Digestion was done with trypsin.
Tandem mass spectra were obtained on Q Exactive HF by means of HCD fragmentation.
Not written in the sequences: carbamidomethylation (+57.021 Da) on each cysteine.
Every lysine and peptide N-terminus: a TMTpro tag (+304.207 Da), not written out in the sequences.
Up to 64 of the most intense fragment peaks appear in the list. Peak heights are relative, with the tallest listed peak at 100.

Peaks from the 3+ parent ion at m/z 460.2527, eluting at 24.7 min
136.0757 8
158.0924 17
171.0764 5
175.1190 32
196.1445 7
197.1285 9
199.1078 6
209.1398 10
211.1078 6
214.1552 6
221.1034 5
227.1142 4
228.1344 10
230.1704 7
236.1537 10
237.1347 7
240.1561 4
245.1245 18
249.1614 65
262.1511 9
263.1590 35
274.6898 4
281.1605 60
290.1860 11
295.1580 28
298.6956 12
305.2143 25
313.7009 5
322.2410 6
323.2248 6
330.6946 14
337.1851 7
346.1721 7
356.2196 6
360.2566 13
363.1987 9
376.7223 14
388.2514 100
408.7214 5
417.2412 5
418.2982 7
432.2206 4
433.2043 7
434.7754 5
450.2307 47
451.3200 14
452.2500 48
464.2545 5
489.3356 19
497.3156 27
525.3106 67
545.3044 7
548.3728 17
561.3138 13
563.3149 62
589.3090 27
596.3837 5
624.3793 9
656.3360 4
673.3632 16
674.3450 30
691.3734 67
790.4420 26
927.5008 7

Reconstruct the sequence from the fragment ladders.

The uncharged mass of the precursor at m/z 460.2527 (3+) is 1377.736 Da.

y ions, from the C-terminus, starting at water plus a proton (19.018):
y1 175.1190: +156.1012 = R
y2 262.1511: +87.0321 = S
y3 363.1987: +101.0476 = T
y4 450.2307: +87.0320 = S
y5 563.3149: +113.0842 = L/I
y6 691.3734: +128.0585 = Q
y7 790.4420: +99.0686 = V
y8 927.5008: +137.0588 = H
Step from the last y ion to MH+: 451.24 = M(+15.99) with the terminal +304.21

b ions in order from the N-terminus, measured from a proton (1.007):
b1 452.2500: +451.2427 = M(+15.99) with the terminal +304.21
b2 589.3090: +137.0590 = H

The spectrum matches M(+15.99)HVQLSTSR, whose calculated mass is 1377.736 Da. Note that the steps do not separate L from I.

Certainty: near certain, 99%
Peak annotations: 175.1190 = y1; 262.1511 = y2; 363.1987 = y3; 450.2307 = y4; 563.3149 = y5; 691.3734 = y6; 790.4420 = y7; 927.5008 = y8; 464.2545 = y8 2+; 452.2500 = b1; 589.3090 = b2; 295.1580 = b2 2+; 408.7214 = b4 2+; 158.0924 = y1-NH3; 245.1245 = y2-NH3; 346.1721 = y3-NH3; 432.2206 = y4-H2O; 433.2043 = y4-NH3; 545.3044 = y5-H2O; 673.3632 = y6-H2O; 674.3450 = y6-NH3; 337.1851 = y6-H2O 2+; 525.3106 = b2-CH4SO; 624.3793 = b3-CH4SO; 561.3138 = a2; 209.1398 = internal HV-CO; 228.1344 = internal VQ; 237.1347 = internal HV; 305.2143 = intact tag